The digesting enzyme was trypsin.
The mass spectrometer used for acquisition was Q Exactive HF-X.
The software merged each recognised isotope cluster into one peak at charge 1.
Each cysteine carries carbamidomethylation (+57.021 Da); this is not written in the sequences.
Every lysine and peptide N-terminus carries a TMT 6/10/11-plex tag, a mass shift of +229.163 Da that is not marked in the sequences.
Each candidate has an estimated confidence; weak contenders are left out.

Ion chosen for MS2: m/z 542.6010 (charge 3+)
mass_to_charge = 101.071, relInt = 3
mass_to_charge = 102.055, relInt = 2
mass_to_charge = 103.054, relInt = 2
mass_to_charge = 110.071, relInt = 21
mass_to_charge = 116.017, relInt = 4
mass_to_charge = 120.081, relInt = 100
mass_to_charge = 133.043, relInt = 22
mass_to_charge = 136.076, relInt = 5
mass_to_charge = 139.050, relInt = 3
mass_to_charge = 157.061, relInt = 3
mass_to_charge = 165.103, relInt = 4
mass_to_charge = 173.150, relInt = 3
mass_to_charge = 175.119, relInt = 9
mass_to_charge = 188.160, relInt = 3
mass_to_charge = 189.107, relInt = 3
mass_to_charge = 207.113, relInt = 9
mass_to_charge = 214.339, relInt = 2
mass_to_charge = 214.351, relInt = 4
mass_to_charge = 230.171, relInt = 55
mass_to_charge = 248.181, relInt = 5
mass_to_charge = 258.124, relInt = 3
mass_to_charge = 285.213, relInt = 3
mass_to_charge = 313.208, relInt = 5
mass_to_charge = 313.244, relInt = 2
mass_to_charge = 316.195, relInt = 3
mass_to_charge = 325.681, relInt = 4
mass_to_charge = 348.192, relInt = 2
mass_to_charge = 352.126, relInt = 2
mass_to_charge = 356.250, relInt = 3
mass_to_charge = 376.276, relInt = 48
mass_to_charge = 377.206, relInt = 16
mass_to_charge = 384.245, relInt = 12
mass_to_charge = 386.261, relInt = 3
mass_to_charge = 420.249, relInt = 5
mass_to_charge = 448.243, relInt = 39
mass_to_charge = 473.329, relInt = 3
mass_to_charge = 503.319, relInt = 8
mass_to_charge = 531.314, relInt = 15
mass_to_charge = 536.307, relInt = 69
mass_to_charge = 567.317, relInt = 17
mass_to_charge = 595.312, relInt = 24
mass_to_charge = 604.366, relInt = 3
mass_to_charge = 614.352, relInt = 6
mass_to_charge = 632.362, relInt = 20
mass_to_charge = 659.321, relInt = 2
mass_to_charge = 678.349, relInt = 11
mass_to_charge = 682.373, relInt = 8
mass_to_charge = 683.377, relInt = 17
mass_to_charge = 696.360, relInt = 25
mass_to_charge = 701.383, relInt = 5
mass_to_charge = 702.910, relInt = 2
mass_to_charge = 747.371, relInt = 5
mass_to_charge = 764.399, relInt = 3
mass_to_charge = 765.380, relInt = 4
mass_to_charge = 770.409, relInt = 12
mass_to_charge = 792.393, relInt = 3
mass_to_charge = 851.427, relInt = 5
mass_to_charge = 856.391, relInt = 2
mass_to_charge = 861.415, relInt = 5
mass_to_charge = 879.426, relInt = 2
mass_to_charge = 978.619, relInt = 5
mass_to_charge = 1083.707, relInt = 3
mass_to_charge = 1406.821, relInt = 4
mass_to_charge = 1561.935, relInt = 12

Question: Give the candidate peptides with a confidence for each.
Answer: M(ox)AFTCSFCK
Conf.: very strong, 99%

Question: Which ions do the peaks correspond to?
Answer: 120.081 is imm(F) | 133.043 is imm(C(cam)) | 230.171 is intact tag | 376.276 is y1+ | 377.206 is b1+ | 384.245 is b2-CH4SO+ | 420.249 is a2+ | 448.243 is b2+ | 531.314 is b3-CH4SO+ | 536.307 is y2+ | 567.317 is a3+ | 595.312 is b3+ | 632.362 is b4-CH4SO+ | 678.349 is b4-H2O+ | 683.377 is y3+ | 696.360 is b4+ | 770.409 is y4+ | 792.393 is b5-CH4SO+ | 856.391 is b5+ | 879.426 is b6-CH4SO+